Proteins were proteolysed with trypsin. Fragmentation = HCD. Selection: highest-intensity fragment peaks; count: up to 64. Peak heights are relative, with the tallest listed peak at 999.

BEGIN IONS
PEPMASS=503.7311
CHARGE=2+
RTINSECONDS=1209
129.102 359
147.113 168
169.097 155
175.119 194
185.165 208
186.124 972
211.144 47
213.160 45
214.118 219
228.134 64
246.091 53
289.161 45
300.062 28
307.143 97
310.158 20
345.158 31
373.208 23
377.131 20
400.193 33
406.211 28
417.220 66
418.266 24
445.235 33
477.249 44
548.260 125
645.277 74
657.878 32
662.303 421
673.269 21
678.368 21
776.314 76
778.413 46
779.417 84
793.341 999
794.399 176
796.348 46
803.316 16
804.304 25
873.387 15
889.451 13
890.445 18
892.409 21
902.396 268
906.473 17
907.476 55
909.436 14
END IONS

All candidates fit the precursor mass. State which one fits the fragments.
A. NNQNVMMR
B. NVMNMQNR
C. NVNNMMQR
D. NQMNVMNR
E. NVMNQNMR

Final answer: B, NVMNMQNR. Matched b and y ions: 2 for A, 9 for B, 4 for C, 3 for D and 7 for E.

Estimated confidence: 0.99
Identified fragments:
175.119 y1
186.124 a2
214.118 b2
246.091 MN internal
289.161 y2
345.158 b3
377.131 MNM internal
400.193 y3-NH3
417.220 y3
548.260 y4
645.277 y5-NH3
662.303 y5
776.314 y6-NH3
793.341 y6
892.409 y7